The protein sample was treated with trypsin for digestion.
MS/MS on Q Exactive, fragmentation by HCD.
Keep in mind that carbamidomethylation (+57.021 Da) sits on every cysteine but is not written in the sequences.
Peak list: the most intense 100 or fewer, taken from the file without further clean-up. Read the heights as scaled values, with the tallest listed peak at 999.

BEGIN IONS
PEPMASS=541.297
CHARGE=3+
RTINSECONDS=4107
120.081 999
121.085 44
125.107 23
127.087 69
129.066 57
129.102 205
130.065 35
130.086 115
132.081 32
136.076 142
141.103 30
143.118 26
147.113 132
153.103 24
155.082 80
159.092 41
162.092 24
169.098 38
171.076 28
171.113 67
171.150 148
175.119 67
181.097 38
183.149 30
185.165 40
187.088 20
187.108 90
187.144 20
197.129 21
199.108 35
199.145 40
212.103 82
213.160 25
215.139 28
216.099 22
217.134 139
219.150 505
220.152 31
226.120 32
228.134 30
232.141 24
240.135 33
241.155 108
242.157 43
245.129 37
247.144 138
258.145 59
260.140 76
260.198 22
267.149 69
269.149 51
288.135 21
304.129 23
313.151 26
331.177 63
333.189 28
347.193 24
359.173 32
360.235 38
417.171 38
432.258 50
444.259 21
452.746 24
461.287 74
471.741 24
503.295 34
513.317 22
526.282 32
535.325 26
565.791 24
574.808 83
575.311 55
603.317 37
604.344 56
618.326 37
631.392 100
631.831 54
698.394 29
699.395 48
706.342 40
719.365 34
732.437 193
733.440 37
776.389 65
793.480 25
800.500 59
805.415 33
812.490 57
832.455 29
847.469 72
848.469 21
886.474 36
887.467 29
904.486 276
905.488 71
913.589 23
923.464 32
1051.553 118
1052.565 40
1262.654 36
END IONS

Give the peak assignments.
147.11 (y1 +K); 461.29 (y4 +TGR); 631.39 (y6 +GL); 732.44 (y7 +T); 847.47 (y8 +D); 904.49 (y9 +G); 452.75 (y9++); 1051.55 (y10 +F); 526.28 (y10++); 574.81 (y11++ +P); 603.32 (y12++ +G); 631.83 (y13++ +G); 247.14 (b2 +FV); 360.24 (b3 +I); 1262.65 (b13); 129.10 (y1-H2O); 130.09 (y1-NH3); 444.26 (y4-NH3); 886.47 (y9-H2O); 219.15 (a2); 127.09 (internal GP-CO); 143.12 (internal IG-CO); 155.08 (internal GP); 171.11 (internal IG); 185.17 (internal VI-CO); 187.14 (internal LT-CO); 197.13 (internal LT-H2O); 212.10 (internal GGP); 213.16 (internal VI); 215.14 (internal LT); 217.13 (internal PF-CO); 228.13 (internal IGG); 245.13 (internal PF); 359.17 (internal GGPF); 120.08 (imm(F)); 121.09 (imm(F) M+1); 220.15 (a2 M+1); 575.31 (y11++ M+1); 733.44 (y7 M+1); 848.47 (y8 M+1); 905.49 (y9 M+1); 1052.57 (y10 M+1)

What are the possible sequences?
{"FVIGGPFGDTGLTGRK": "99%"}

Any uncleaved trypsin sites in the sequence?
The missed-cleavage count is 1, with no cut after R15.

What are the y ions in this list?
y1, y4, y6, y7, y8, y9, y10, y11, y12 and y13.